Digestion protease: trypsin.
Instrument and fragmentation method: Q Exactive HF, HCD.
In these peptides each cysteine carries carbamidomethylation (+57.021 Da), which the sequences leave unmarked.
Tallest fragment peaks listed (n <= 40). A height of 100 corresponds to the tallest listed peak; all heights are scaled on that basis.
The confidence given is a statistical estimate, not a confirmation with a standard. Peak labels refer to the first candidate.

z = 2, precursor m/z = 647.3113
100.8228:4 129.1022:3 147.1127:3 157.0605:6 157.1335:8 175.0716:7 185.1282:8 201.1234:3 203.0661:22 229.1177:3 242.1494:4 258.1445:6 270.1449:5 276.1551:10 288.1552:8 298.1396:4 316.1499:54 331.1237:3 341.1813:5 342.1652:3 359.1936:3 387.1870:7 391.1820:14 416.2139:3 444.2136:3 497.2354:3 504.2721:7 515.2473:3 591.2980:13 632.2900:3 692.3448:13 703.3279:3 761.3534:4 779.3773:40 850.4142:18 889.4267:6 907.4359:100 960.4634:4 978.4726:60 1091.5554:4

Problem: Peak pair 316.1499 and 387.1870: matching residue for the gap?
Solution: The gap equals 71.0371 and corresponds to alanine (A), which has a residue mass of 71.0371.

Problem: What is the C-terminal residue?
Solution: Lysine (K).

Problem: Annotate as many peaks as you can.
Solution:
907.4359  y9
978.4726  y10
316.1499  b3
779.3773  y7
203.0661  b2
850.4142  y8
391.1820  y3
591.2980  y5
692.3448  y6
276.1551  y2
157.1335  internal LA-CO
185.1282  internal LA
288.1552  a3
175.0716  a2
387.1870  b4
258.1445  y2-H2O
889.4267  y9-H2O
1091.5554  y11
298.1396  b3-H2O
242.1494  internal LAG
960.4634  y10-H2O
703.3279  b8
201.1234  internal SL
147.1127  y1
497.2354  b6-H2O
359.1936  a4
229.1177  internal DL
515.2473  b6
129.1022  y1-H2O

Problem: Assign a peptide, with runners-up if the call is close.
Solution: SDLAGASTSLDEK, confident

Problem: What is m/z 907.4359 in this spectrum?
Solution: m/z 907.4359 represents y9, namely the last 9 residues (GASTSLDEK), charge 1+.

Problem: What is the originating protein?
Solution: TonB-dependent receptor, plug (PBR_0363, D8DY14), residues 122 to 134.